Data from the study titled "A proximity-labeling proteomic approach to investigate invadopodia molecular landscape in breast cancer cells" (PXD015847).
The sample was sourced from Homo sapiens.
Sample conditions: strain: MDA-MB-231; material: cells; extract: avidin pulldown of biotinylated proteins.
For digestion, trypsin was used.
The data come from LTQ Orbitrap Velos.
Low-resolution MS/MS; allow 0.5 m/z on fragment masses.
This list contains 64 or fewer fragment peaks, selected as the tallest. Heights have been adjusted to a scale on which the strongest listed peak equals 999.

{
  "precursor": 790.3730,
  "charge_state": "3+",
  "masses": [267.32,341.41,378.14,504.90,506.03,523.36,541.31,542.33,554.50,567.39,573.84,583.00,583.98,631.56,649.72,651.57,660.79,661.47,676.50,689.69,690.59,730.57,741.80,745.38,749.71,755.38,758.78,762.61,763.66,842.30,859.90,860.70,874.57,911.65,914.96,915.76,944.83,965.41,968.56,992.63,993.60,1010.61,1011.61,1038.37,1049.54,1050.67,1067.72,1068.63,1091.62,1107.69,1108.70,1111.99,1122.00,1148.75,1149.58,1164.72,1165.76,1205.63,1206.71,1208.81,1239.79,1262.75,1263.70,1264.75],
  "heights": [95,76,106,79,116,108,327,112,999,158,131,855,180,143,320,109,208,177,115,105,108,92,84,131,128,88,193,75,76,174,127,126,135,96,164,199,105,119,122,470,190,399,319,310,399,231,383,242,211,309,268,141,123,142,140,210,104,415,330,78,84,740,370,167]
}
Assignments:
ion	m/z
y4	378.14
y5	541.31
y9	1010.61
y9^2	506.03
y10	1107.69
y10^2	554.50
y12^2	660.79
y15^2	859.90
y15^3	573.84
y17^3	649.72
y18^2	1038.37
b5	651.57
b8	1049.54
b9	1148.75
b10	1262.75
b15^2	914.96
b6-H2O	730.57
a2	267.32
y19^3 or b19^3	741.80
y19^2 or b19^2	1111.99
y5 iso1	542.33
y9 iso1	1011.61
b8 iso1	1050.67
y10 iso1	1108.70
b10 iso1	1263.70
Call: FFEARPED[+57.0215]VNPPKEDYGSSK
How sure: 0.20
Competing matches: FFEARPE[+57.0215]DVNPPKEDYGSSK (confidence 0.20); FFEARPEDVNPPKED[+57.0215]YGSSK (confidence 0.10); FFEARPEDVNPPKE[+57.0215]DYGSSK (confidence 0.10)
Precursor neutral mass: 2368.097 Da